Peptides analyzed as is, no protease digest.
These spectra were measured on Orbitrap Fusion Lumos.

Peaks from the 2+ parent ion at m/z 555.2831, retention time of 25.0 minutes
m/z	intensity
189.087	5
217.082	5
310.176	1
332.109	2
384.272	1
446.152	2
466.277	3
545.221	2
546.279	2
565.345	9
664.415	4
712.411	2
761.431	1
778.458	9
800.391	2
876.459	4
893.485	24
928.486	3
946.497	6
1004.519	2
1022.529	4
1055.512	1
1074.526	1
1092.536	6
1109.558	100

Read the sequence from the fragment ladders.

Converting the precursor at m/z 555.2831 (2+) to neutral mass gives 1108.552 Da.

The y ions, taken from the C-terminus, build up from water plus a proton (19.018):
y2 310.176: +291.158 = perhaps K + Y (order unknown)
y3 466.277: +156.101 = R
y4 565.345: +99.068 = V
y5 664.415: +99.070 = V
y6 778.458: +114.043 = N
y7 893.485: +115.027 = D
y8 1022.529: +129.044 = E
Interval from the last y ion to the full peptide (MH+): 87.03 = S

Series: b; read from: N-terminus; start: a proton (1.007):
b2 217.082: +216.075 = perhaps C + L/I, or D + T, or E + S (order unknown)
b3 332.109: +115.027 = D
b4 446.152: +114.043 = N
b5 545.221: +99.069 = V
b7 800.391: +255.170 = perhaps R + V (order unknown)
b8 928.486: +128.095 = K
From the last b ion to the whole peptide (MH+ - H2O): 163.06 = Y

Calculated mass 1108.551 Da; matched peptide SEDNVVRKY.

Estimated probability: 99%
Explained peaks: 310.176 is y2+ | 466.277 is y3+ | 565.345 is y4+ | 664.415 is y5+ | 778.458 is y6+ | 893.485 is y7+ | 1022.529 is y8+ | 217.082 is b2+ | 332.109 is b3+ | 446.152 is b4+ | 545.221 is b5+ | 800.391 is b7+ | 928.486 is b8+ | 761.431 is y6-NH3+ | 876.459 is y7-NH3+ | 1004.519 is y8-H2O+ | 189.087 is a2+ | 546.279 is precursor-H2O++ | 1109.558 is precursor+ | 384.272 is internal VRK